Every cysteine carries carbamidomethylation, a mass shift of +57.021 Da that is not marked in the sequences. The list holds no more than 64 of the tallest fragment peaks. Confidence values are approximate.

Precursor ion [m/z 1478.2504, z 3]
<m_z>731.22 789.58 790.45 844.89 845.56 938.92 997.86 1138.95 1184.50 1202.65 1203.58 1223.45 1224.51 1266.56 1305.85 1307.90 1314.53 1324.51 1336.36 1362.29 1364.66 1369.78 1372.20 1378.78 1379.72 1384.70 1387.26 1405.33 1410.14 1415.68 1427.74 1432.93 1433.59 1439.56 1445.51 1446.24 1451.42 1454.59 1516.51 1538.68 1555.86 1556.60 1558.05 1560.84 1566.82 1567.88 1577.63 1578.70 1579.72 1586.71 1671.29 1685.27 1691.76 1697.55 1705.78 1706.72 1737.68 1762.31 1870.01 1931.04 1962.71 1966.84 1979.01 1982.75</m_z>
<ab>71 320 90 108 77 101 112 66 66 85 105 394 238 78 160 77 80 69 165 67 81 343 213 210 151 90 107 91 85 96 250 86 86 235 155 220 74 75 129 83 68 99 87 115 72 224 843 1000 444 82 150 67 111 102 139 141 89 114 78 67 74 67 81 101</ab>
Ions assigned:
1223.45 → y9
1336.36 → y10 +L
1577.63 → y13 +PGS
789.58 → y13 2+
1705.78 → y14 +Q
1982.75 → y16 +NY
1202.65 → y19 2+ +EYE
1266.56 → y20 2+ +Q
1516.51 → y25 2+
1566.82 → y26 2+ +T
1427.74 → b24 2+
1439.56 → b13-H2O
1314.53 → b23-H3PO4 2+
1378.78 → b24-H3PO4 2+
1555.86 → b28-H3PO4 2+
1224.51 → y9 isotope
1578.70 → y13 isotope
1706.72 → y14 isotope
Proposed sequence: EGS(ph)SEEESREVTGQQDAQEYENYQPGSLCGYCSFCNR via the M+2 peak (very weak, 35%); alternatively EGSS(ph)EEESREVTGQQDAQEYENYQPGSLCGYCSFCNR via the M+2 peak (very weak, 35%); alternatively EGSSEEES(ph)REVTGQQDAQEYENYQPGSLCGYCSFCNR via the M+2 peak (very weak, 10%)
From protein: Histidine-rich calcium-binding protein (Hrc, Q9WVE4) | Protein's organism: Mus musculus | Neutral mass: 4431.729 Da (M+2 peak)

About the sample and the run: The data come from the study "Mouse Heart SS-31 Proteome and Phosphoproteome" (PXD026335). The biological source of the sample is Mus musculus. Sample details: material: heart; extract: phosphopeptide enrichment (Fe-IMAC); method: LTQ Orbitrap Velos, CID ion trap MS/MS. Cleaved with trypsin. Acquired with CID fragmentation. Expect fragment mass errors of up to 0.5 m/z.